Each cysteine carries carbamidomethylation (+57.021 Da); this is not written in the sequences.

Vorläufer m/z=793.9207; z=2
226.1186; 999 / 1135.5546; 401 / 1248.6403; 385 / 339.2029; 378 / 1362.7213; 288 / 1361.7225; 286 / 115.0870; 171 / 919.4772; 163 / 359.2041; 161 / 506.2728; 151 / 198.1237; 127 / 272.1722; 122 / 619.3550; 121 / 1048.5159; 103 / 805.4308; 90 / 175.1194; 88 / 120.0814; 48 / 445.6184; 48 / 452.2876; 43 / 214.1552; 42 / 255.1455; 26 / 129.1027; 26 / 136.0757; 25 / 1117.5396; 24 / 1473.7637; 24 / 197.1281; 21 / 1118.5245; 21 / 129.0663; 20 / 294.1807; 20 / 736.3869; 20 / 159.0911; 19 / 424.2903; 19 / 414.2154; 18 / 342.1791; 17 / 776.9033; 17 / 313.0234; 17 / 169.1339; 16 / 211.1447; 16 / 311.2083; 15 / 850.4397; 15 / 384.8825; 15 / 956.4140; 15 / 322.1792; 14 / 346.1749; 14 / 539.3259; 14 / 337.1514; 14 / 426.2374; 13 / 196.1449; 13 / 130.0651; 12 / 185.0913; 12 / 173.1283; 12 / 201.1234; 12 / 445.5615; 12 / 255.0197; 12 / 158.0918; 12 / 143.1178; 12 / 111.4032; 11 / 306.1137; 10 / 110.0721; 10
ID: PQILSENWLFSPR, 99%
Modified residues: none; Theoretical neutral mass: 1585.8253 Da; Share of listed intensity explained: 87%; Protein match: Uncharacterized protein C11orf42 (C11orf42, Q8N5U0); Residues whose order the peaks leave open: P1-Q2
Fragment ions:
mz,ion
120.0814,F immonium
158.0918,y1-NH3
159.0911,W immonium
173.1283,internal LS-CO
175.1194,y1
185.0913,internal SP
198.1237,a2
201.1234,internal LS
226.1186,b2
255.1455,y2-NH3
272.1722,y2
311.2083,a3
322.1792,b3-NH3
339.2029,b3
342.1791,y3-NH3
359.2041,y3
414.2154,internal NWL
424.2903,a4
452.2876,b4
506.2728,y4
619.3550,y5
736.3869,y12-H2O(2+)
805.4308,y6
919.4772,y7
1048.5159,y8
1117.5396,y9-H2O
1118.5245,y9-NH3
1135.5546,y9
1248.6403,y10
1361.7225,y11
1362.7213,y11 iso1

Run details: Source species: Homo sapiens. Fragmentation mode: HCD.